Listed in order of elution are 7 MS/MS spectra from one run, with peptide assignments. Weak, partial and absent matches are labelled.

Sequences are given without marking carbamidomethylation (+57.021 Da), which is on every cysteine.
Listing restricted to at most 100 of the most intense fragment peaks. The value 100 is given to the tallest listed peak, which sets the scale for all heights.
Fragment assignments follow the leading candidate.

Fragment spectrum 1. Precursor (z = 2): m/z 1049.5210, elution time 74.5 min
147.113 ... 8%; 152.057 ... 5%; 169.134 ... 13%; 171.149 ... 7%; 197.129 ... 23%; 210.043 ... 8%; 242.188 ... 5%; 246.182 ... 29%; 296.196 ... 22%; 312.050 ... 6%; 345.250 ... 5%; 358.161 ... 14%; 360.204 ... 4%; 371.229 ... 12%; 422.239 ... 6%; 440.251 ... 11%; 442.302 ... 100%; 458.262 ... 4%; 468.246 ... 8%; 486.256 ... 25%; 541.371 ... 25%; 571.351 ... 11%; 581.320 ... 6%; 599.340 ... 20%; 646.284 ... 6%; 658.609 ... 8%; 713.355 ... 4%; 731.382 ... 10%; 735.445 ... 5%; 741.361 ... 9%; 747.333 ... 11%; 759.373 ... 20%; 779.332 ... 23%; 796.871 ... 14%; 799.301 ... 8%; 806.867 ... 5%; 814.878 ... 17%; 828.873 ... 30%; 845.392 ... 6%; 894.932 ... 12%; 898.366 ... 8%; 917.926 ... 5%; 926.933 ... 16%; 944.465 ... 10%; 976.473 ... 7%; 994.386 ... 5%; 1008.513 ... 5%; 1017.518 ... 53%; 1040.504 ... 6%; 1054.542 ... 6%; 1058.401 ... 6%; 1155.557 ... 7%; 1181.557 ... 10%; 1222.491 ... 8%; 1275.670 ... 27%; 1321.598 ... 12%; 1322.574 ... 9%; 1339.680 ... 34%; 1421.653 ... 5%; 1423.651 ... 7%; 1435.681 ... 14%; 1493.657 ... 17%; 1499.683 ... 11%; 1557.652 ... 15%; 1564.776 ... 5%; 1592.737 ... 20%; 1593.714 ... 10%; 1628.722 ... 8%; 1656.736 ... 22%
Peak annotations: 147.11 (y1+), 246.18 (y2+), 345.25 (y3+), 442.30 (y4+), 541.37 (y5+), 1054.54 (y9+), 1339.68 (y12+), 242.19 (b2+), 371.23 (b3+), 486.26 (b4+), 599.34 (b5+), 759.37 (b6+), 1181.56 (b10+), 779.33 (b13++), 1656.74 (b14+), 828.87 (b14++), 926.93 (b16++), 976.47 (b17++), 1275.67 (y12-CH4SO+), 468.25 (b4-H2O+), 741.36 (b6-H2O+), 1592.74 (b14-CH4SO+), 917.93 (b16-H2O++), 458.26 (a4+), 1017.52 (p-CH4SO++), 169.13 (int(VP-CO)), 197.13 (int(VP)), 296.20 (int(VPV)), 358.16 (int(LED))
Peptide candidates:
* KLEDICPSTHNM(ox)DVPVVK	99%
Formula: C89H148N24O30S2; Theoretical neutral mass: 2097.0235 Da; Matched intensity: 64%; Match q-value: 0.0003; Order not fixed by the main ion series: K1-L2, P7-T9, N11-D13

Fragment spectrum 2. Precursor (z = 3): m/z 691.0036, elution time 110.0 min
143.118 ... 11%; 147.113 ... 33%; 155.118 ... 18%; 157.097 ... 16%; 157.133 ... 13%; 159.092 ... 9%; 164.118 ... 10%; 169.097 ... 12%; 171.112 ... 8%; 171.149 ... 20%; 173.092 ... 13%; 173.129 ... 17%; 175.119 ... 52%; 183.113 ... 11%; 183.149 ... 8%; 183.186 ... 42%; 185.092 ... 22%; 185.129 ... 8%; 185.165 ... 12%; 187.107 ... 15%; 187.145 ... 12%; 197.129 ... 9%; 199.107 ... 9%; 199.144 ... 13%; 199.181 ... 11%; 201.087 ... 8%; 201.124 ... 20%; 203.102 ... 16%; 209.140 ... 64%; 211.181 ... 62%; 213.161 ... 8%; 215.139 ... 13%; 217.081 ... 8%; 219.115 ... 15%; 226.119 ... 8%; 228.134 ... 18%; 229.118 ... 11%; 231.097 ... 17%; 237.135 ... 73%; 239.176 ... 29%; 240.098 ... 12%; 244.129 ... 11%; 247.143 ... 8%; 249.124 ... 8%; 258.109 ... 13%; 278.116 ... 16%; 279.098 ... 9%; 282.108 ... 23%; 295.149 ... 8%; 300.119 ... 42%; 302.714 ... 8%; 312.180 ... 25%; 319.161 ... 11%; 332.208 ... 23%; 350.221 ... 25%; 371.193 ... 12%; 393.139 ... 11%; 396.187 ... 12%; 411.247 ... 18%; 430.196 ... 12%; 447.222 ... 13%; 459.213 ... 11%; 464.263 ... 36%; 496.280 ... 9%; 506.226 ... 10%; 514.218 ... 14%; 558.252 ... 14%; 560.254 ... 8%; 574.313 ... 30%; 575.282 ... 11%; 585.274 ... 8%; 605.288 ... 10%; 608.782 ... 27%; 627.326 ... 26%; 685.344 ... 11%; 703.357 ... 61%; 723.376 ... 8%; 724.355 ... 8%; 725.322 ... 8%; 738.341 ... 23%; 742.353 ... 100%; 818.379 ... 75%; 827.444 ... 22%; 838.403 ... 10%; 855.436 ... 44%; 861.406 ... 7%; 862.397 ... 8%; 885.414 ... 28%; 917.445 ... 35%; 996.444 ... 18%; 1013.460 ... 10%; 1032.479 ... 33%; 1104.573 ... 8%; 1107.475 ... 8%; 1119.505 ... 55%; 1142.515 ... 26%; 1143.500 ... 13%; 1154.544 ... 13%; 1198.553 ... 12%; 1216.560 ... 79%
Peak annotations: 175.12 (y1+), 312.18 (y2+), 411.25 (y3+), 574.31 (y4+), 703.36 (y5+), 818.38 (y6+), 917.45 (y7+), 1032.48 (y8+), 1119.51 (y9+), 560.25 (y9++), 1216.56 (y10+), 608.78 (y10++), 861.41 (y14++), 237.14 (b2+), 350.22 (b3+), 464.26 (b4+), 627.33 (b5+), 742.35 (b6+), 855.44 (b7+), 1154.54 (b10+), 295.15 (y2-NH3+), 685.34 (y5-H2O+), 1198.55 (y10-H2O+), 332.21 (b3-H2O+), 724.36 (b6-H2O+), 725.32 (b6-NH3+), 838.40 (b7-NH3+), 209.14 (a2+), 827.44 (a7+), 157.10 (int(PS-CO)), 185.09 (int(PS)), 185.17 (int(VI-CO)), 201.12 (int(DL-CO)), 213.16 (int(VI)), 228.13 (int(IN)), 229.12 (int(DL)), 278.12 (int(NY)), 279.10 (int(YD)), 282.11 (int(PSD-H2O)), 300.12 (int(PSD)), 393.14 (int(NYD)), 506.23 (int(INYD)), 514.22 (int(PSDVD))
Peptide candidates:
* HVINYDLPSDVDEYVHR	99%
Formula: C92H135N25O30; Theoretical neutral mass: 2069.9807 Da; Matched intensity: 60%; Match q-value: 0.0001; Protein match: ATP-dependent RNA helicase laf-1 (laf-1, D0PV95); Order not fixed by the main ion series: H1-V2

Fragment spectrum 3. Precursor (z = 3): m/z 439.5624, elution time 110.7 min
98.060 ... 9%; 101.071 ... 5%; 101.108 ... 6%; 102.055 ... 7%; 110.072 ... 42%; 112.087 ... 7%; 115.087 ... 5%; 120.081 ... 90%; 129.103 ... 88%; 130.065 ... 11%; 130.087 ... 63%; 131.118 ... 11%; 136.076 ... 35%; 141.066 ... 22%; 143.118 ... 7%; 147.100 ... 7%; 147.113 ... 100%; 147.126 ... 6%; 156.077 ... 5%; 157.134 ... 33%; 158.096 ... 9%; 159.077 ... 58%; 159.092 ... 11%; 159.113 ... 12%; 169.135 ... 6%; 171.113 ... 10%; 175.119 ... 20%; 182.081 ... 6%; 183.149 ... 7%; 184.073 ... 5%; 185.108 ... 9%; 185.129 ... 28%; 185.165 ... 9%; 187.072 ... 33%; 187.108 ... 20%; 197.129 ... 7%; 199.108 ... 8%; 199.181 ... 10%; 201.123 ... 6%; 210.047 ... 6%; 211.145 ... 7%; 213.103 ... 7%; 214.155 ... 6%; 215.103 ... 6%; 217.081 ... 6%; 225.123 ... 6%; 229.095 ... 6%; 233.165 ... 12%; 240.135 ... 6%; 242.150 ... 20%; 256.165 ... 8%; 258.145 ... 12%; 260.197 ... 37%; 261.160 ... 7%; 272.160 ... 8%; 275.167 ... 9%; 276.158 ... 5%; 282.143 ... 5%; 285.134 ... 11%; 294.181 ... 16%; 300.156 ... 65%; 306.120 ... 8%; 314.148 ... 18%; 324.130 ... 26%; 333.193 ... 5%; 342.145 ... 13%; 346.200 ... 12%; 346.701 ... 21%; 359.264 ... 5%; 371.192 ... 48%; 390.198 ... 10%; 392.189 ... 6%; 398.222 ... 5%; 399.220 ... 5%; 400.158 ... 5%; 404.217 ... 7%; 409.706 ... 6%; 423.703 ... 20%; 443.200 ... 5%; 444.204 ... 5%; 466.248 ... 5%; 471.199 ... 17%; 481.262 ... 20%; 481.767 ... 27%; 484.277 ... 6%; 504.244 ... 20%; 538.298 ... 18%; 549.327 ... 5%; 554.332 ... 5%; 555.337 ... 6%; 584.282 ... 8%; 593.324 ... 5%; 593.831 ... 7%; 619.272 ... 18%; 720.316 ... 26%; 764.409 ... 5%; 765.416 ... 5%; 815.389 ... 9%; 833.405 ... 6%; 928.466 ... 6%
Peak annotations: 147.11 (y1+), 276.16 (y2+), 390.20 (y3+), 504.24 (y4+), 619.27 (y5+), 720.32 (y6+), 833.41 (y7+), 187.07 (b2+), 300.16 (b3+), 371.19 (b4+), 484.28 (b5+), 129.10 (y1-H2O+), 130.09 (y1-NH3+), 258.15 (y2-H2O+), 815.39 (y7-H2O+), 928.47 (y8-H2O+), 282.14 (b3-H2O+), 159.08 (a2+), 272.16 (a3+), 256.17 (int(ALA)), 101.11 (K immonium), 102.06 (E immonium)
Peptide candidates:
* DALALLTDNNEK	99%
Formula: C55H93N15O22; Theoretical neutral mass: 1315.6620 Da; Matched intensity: 39%; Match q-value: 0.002; Protein match: Ribosome-binding protein 1 (tcc-1, Q9GRZ9); Order not fixed by the main ion series: D1-A2

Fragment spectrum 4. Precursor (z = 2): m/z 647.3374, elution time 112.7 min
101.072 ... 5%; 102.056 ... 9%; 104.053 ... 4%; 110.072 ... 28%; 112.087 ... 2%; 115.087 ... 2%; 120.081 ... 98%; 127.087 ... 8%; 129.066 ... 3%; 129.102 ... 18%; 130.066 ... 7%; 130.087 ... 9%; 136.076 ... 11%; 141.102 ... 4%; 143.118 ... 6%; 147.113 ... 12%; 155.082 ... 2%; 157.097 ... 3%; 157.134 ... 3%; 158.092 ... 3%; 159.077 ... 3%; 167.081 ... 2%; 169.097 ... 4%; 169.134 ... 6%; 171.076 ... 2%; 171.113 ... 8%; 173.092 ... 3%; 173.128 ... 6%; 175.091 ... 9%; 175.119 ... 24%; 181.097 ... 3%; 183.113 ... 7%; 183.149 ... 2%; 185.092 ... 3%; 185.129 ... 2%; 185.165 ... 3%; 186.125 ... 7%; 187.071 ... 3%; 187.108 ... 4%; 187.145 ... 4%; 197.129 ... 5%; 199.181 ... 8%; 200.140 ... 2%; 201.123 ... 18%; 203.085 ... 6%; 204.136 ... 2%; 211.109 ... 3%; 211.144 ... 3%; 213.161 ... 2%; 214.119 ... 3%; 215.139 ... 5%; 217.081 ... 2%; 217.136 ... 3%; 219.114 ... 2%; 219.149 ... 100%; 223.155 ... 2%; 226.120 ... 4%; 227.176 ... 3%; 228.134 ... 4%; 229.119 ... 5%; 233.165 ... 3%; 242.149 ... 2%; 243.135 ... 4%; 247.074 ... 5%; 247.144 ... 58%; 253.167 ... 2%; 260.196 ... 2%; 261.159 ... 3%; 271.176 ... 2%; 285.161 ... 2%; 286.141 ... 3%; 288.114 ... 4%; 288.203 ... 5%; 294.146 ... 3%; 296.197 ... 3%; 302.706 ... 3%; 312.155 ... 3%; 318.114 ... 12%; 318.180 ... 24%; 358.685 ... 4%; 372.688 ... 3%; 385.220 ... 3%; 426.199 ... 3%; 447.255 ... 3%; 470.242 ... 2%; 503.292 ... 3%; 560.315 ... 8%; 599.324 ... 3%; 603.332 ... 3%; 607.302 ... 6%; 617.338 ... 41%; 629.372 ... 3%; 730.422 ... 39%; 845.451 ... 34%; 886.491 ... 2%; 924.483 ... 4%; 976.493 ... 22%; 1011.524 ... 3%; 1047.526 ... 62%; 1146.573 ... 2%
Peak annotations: 175.12 (y1+), 288.20 (y2+), 503.29 (y4+), 560.32 (y5+), 617.34 (y6+), 730.42 (y7+), 845.45 (y8+), 976.49 (y9+), 1047.53 (y10+), 247.14 (b2+), 318.18 (b3+), 158.09 (y1-NH3+), 271.18 (y2-NH3+), 385.22 (y3-NH3+), 599.32 (y6-H2O+), 219.15 (a2+), 143.12 (int(VA-CO)), 159.08 (int(GT)), 171.11 (int(VA)), 175.09 (int(AM-CO)), 200.14 (int(NL-CO)), 201.12 (int(DL-CO)), 203.09 (int(AM)), 228.13 (int(NL)), 229.12 (int(DL)), 247.07 (int(MD)), 286.14 (int(DLG)), 318.11 (int(AMD)), 104.05 (M immonium), 112.09 (R-NH3 immonium), 120.08 (F immonium)
Peptide candidates:
* FVAMDLGGTNLR	99%
Formula: C56H92N16O17S; Theoretical neutral mass: 1292.6547 Da; Matched intensity: 67%; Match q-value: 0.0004; Protein match: Phosphotransferase (hxk-2, Q9XU15); Order not fixed by the main ion series: F1-V2, T9-N10

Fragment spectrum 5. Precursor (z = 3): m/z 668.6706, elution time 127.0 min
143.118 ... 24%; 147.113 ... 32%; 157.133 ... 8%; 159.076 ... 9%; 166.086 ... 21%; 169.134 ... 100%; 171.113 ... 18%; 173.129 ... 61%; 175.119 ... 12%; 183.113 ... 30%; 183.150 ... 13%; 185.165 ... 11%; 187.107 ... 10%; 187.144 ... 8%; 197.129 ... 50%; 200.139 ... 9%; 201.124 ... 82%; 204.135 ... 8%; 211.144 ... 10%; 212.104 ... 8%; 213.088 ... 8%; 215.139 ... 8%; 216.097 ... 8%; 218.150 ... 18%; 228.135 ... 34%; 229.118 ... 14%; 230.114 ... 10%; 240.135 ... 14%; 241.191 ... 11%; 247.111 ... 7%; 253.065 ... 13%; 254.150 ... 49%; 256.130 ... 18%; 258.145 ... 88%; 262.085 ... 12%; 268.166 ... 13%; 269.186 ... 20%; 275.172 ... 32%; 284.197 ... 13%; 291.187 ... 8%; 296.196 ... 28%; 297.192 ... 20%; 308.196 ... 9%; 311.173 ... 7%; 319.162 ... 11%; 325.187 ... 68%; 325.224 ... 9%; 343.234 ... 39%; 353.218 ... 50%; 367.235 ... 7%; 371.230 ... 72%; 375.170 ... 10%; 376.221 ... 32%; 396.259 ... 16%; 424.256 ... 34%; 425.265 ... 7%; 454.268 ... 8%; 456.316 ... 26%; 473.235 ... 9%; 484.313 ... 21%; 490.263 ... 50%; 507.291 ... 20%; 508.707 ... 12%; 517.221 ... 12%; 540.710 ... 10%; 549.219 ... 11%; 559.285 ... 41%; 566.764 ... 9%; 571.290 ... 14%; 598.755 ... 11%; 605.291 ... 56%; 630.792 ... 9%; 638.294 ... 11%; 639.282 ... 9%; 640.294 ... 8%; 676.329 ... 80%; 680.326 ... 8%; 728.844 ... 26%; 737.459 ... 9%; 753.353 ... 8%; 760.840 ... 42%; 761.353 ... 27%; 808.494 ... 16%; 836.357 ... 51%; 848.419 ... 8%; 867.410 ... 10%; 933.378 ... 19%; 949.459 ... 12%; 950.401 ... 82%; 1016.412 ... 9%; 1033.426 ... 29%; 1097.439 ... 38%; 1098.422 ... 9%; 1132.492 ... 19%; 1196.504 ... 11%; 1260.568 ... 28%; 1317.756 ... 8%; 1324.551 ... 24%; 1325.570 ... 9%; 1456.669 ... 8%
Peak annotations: 147.11 (y1+), 218.15 (y2+), 275.17 (y3+), 376.22 (y4+), 490.26 (y5+), 605.29 (y6+), 676.33 (y7+), 836.36 (y8+), 950.40 (y9+), 1097.44 (y10+), 549.22 (y10++), 1196.50 (y11+), 598.76 (y11++), 1324.55 (y13+), 760.84 (y15++), 201.12 (b2+), 371.23 (b4+), 484.31 (b5+), 737.46 (b8+), 808.49 (b9+), 200.14 (y2-H2O+), 258.15 (y3-NH3+), 473.24 (y5-NH3+), 933.38 (y9-NH3+), 517.22 (y10-CH4SO++), 540.71 (y10-NH3++), 1260.57 (y13-CH4SO+), 728.84 (y15-CH4SO++), 183.11 (b2-H2O+), 296.20 (b3-H2O+), 353.22 (b4-H2O+), 173.13 (a2+), 343.23 (a4+), 456.32 (a5+), 143.12 (int(LG-CO)), 159.08 (int(TG)), 169.13 (int(PV-CO)), 171.11 (int(LG)), 183.15 (int(LP-CO)), 197.13 (int(PV)), 211.14 (int(LP)), 212.10 (int(TGA-H2O)), 216.10 (int(NT)), 228.14 (int(VGA)), 230.11 (int(TGA)), 247.11 (int(VM(ox))), 254.15 (int(PVG)), 262.09 (int(M(ox)N)), 268.17 (int(GLP)), 284.20 (int(LGL)), 325.19 (int(PVGA)), 367.24 (int(GLPV)), 375.17 (int(GAVM(ox))), 424.26 (int(PVGAV)), 571.29 (int(PVGAVM(ox)))
Peptide candidates:
* ISLGLPVGAVM(ox)NCADNTGAK	99%
Formula: C83H142N24O29S2; Theoretical neutral mass: 2002.9816 Da; Matched intensity: 75%; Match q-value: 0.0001; Protein match: Large ribosomal subunit protein uL14 (rpl-23, P48158); Order not fixed by the main ion series: I1-S2, L3-G4, P6-V7

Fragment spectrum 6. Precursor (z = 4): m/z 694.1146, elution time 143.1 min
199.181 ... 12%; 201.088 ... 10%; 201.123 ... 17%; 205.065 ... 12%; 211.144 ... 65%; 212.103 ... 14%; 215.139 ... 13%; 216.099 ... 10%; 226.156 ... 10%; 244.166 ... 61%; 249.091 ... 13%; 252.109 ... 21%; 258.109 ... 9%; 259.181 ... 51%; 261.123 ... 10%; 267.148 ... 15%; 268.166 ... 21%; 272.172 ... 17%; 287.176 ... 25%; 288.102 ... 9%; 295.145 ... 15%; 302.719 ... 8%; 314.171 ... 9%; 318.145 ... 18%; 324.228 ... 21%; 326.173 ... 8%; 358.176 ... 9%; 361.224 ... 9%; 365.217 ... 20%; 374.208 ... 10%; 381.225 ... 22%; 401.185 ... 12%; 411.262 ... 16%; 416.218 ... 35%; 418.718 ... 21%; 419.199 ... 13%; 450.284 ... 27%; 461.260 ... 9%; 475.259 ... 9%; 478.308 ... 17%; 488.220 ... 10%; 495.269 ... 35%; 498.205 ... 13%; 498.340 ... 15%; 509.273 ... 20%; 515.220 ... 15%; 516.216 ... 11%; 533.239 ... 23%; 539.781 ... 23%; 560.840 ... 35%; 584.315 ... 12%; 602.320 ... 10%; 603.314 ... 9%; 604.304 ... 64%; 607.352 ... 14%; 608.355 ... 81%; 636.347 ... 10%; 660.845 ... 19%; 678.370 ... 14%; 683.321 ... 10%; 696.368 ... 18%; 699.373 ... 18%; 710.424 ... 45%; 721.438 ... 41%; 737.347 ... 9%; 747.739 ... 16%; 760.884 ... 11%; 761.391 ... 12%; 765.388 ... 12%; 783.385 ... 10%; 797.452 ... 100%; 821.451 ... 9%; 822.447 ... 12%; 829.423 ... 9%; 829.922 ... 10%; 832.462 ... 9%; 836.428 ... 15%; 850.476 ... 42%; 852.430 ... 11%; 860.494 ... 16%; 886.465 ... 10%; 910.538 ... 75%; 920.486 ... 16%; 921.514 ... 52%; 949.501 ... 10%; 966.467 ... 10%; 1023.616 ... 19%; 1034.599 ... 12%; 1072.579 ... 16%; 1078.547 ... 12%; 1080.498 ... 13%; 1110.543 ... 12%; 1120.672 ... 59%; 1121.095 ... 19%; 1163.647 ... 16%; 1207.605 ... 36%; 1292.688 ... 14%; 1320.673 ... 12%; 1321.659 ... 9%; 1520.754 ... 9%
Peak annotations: 244.17 (y2+), 381.23 (y3+), 495.27 (y4+), 608.36 (y5+), 721.44 (y6+), 361.22 (y6++), 850.48 (y7+), 921.51 (y8+), 461.26 (y8++), 1034.60 (y9+), 1163.65 (y10+), 1292.69 (y11+), 829.42 (y14++), 1072.58 (y18++), 1121.10 (y19++), 747.74 (y19+++), 318.15 (b3+), 419.20 (b4+), 533.24 (b5+), 226.16 (y2-H2O+), 832.46 (y7-H2O+), 1321.66 (y23-H2O++), 401.19 (b4-H2O+), 515.22 (b5-H2O+), 516.22 (b5-NH3+), 314.17 (int(EIA)), 358.18 (int(PPY)), 374.21 (int(PYI)), 602.32 (int(PYILD)), 699.37 (int(PPYILD)), 829.92 (y14++ iso1)
Peptide candidates:
* LGM(ox)TNPPYILDHLEEIAEILNHPK	99%
Formula: C125H197N31O38S; Theoretical neutral mass: 2772.4157 Da; Matched intensity: 32%; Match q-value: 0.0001; Protein match: Threonylcarbamoyladenosine tRNA methylthiotransferase (Y92H12BL.1, Q8MXQ7); Order not fixed by the main ion series: L1-M3, P7-L10, D11-L13, P23-K24

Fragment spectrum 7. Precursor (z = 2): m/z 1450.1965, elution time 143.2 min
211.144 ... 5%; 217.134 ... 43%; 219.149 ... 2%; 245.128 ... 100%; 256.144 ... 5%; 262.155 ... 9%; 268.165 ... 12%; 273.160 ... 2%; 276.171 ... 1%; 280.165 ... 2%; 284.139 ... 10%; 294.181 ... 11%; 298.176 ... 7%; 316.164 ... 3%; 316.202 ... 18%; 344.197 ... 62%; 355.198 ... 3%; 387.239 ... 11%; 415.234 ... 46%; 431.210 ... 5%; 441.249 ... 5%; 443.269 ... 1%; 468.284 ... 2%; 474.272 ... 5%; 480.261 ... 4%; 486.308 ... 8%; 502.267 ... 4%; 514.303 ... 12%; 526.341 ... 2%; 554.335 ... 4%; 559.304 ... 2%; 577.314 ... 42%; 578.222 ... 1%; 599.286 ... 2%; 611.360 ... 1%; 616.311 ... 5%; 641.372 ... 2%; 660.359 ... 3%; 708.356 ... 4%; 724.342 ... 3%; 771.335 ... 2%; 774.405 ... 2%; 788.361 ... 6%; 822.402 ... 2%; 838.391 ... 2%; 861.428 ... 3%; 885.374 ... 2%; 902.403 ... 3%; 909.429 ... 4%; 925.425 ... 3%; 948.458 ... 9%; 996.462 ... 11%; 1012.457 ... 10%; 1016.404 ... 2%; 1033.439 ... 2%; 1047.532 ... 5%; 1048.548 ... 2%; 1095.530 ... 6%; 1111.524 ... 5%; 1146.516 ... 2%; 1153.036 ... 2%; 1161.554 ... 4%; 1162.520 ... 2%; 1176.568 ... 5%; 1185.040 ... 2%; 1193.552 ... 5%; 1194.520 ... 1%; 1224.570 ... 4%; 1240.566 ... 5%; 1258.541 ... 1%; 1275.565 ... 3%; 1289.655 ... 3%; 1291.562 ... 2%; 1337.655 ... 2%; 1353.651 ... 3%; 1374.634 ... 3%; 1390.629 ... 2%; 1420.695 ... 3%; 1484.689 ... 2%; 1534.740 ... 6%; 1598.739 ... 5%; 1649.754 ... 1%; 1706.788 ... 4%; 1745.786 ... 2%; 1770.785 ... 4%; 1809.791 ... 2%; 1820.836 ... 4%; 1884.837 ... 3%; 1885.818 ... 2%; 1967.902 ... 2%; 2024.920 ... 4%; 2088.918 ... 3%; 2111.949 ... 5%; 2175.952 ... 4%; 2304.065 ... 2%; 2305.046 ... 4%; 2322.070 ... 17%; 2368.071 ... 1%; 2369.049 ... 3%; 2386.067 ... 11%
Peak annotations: 294.18 (y2+), 480.26 (y3+), 577.31 (y4+), 708.36 (y5+), 822.40 (y6+), 909.43 (y7+), 996.46 (y8+), 1095.53 (y9+), 1224.57 (y10+), 1337.66 (y11+), 1484.69 (y12+), 1598.74 (y13+), 1770.79 (y15+), 1884.84 (y16+), 2088.92 (y18+), 2175.95 (y19+), 2386.07 (y21+), 1193.55 (y21++), 268.17 (b3+), 415.23 (b4+), 514.30 (b5+), 611.36 (b6+), 276.17 (y2-H2O+), 559.30 (y4-H2O+), 1420.70 (y12-CH4SO+), 1534.74 (y13-CH4SO+), 1649.75 (y14-CH4SO+), 1706.79 (y15-CH4SO+), 1820.84 (y16-CH4SO+), 1967.90 (y17-CH4SO+), 2024.92 (y18-CH4SO+), 2111.95 (y19-CH4SO+), 2368.07 (y21-H2O+), 2369.05 (y21-NH3+), 1161.55 (y21-CH4SO++), 1185.04 (y21-NH3++), 2305.05 (b22-H2O+), 387.24 (a4+), 486.31 (a5+), 280.17 (int(PIS-H2O)), 298.18 (int(PIS)), 344.20 (int(VPF)), 355.20 (int(PISG)), 431.21 (int(PWF)), 441.25 (int(PFVP)), 443.27 (int(VPFV)), 502.27 (int(PISGF)), 554.34 (int(PFVPI)), 616.31 (int(PISGFN))
Peptide candidates:
* AVPFVPISGFNGDNM(ox)LEVSSNMPWFK	80%
* AVPFVPISGFNGDNMLEVSSNM(ox)PWFK	15%
Protein match: Elongation factor 1-alpha (eef-1A.1, P53013)

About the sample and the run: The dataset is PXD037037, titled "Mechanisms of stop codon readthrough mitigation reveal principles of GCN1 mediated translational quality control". Organisms in this study: Caenorhabditis elegans and Homo sapiens. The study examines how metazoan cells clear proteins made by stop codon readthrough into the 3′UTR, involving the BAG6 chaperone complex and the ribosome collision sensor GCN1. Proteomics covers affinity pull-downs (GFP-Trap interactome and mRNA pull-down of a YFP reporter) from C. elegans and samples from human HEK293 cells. Protein digestion was performed with trypsin. Instrument: Q Exactive HF, HCD.